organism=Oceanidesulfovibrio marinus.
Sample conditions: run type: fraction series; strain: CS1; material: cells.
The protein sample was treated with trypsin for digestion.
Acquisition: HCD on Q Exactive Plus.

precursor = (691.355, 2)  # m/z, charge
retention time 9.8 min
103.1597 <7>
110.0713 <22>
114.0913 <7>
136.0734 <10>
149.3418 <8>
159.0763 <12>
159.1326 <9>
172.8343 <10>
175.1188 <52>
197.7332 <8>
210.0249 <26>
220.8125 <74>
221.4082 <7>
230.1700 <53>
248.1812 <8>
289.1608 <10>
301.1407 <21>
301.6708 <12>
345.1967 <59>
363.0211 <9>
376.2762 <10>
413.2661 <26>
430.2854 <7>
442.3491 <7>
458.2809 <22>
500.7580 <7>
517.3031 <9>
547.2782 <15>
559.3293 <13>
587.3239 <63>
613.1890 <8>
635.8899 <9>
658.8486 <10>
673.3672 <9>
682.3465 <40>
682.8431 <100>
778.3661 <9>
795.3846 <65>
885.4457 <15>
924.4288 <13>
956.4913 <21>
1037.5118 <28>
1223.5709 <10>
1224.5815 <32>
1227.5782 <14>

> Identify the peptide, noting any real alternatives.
{"[+229.1629]-DLEPSNAHNR": "very high"}

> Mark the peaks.
110.0713 (H immonium); 175.1188 (y1); 230.1700 (intact tag); 289.1608 (y2); 345.1967 (b1); 430.2854 (a2); 458.2809 (b2); 547.2782 (b8++); 559.3293 (a3); 587.3239 (b3); 682.3465 (precursor-H2O++); 682.8431 (precursor-NH3++); 778.3661 (y7-NH3); 795.3846 (y7); 885.4457 (b6); 924.4288 (y8); 956.4913 (b7); 1037.5118 (y9)

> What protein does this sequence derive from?
histidine kinase (E8L03_15870, A0ABX6NKU0), residues 824 to 833; number of other genes with the same peptide: 1.

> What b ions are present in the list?
b1, b2, b3, b6, b7 and b8.